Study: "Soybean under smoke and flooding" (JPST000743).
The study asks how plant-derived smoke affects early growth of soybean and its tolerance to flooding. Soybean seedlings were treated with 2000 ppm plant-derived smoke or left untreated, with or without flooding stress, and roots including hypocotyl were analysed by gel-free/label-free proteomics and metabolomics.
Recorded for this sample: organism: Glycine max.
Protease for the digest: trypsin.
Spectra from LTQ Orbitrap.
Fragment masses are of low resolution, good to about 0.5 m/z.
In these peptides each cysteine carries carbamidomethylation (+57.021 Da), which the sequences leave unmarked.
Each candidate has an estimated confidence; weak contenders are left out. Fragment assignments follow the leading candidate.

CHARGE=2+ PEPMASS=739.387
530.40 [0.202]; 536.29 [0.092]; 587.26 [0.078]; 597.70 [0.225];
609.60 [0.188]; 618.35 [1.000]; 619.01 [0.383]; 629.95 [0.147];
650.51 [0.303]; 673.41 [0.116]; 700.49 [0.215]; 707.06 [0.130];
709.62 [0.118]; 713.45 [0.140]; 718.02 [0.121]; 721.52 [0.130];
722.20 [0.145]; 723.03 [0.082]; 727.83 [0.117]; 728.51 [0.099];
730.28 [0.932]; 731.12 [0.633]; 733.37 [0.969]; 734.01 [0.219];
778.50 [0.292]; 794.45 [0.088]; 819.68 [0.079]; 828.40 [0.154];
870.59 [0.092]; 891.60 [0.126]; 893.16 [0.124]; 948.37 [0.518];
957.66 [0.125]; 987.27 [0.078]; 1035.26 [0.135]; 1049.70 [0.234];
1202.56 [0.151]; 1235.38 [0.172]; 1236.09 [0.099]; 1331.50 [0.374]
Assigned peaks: 618.35 -> y10(2+), 730.28 -> precursor-H2O(2+), 948.37 -> y8, 1331.50 -> b11, 650.51 -> y5, 778.50 -> y6, 1049.70 -> y9, 700.49 -> b6, 530.40 -> b4, 828.40 -> b7, 1202.56 -> b10, 891.60 -> y7, 536.29 -> y4, 587.26 -> b5
Possible sequences:
1. LEWTGLQNFLEK	firm
Mods: none
Elemental formula: C69H104N16O20
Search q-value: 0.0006
Measured neutral mass: 1476.759 Da
Order taken from the database: L1-E2, F9-L10